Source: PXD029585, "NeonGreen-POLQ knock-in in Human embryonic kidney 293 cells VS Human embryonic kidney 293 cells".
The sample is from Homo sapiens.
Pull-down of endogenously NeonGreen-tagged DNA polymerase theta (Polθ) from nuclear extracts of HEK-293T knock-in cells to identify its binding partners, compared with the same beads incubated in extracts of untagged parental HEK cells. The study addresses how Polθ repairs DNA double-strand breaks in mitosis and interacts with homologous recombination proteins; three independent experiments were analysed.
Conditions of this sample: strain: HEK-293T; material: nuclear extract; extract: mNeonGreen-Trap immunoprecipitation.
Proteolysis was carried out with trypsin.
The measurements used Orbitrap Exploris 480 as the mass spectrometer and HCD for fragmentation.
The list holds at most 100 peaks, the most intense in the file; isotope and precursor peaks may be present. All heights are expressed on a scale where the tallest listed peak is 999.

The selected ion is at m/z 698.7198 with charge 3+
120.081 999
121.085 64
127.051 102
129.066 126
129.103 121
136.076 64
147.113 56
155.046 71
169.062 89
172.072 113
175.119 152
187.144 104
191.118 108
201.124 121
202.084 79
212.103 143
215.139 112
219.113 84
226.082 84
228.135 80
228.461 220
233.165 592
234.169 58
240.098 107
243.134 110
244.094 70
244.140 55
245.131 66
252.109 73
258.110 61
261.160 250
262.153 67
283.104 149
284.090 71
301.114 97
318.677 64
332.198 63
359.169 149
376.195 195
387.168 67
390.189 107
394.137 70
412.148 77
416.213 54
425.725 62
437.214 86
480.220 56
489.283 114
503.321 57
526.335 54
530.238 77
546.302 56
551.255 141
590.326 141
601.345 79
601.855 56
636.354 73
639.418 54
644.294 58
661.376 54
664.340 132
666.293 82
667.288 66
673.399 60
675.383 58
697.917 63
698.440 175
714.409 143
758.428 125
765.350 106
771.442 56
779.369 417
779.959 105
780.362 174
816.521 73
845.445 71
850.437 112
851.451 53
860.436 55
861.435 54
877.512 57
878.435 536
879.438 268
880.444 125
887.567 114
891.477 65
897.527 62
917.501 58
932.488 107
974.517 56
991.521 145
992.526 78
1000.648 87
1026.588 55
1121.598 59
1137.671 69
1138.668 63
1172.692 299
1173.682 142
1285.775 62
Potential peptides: {"FLAFESNIGDLASILKVEK": 0.99}
Theoretical neutral mass: 2093.1409 Da; Error: -1.6 ppm; Backbone bonds with an ion: 9 of 18; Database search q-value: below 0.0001; Protein match: Cleavage stimulation factor subunit 3 (CSTF3, Q12996); Location: 488-506; Species: Homo sapiens; Measured neutral mass: 2093.138 Da; Residues whose order the peaks leave open: F1-L2, F4-N7, G9-D10, S13-L15, K16-E18
Annotated peaks:
ion	m/z
imm. F	120.081
imm. F 13C	121.085
y1-H2O	129.103
y1	147.113
a2	233.165
a2 13C	234.169
b2	261.160
b3	332.198
y4	503.321
y7	816.521
y8	887.567
y17++	917.501
y9	1000.648
y11	1172.692
y12	1285.775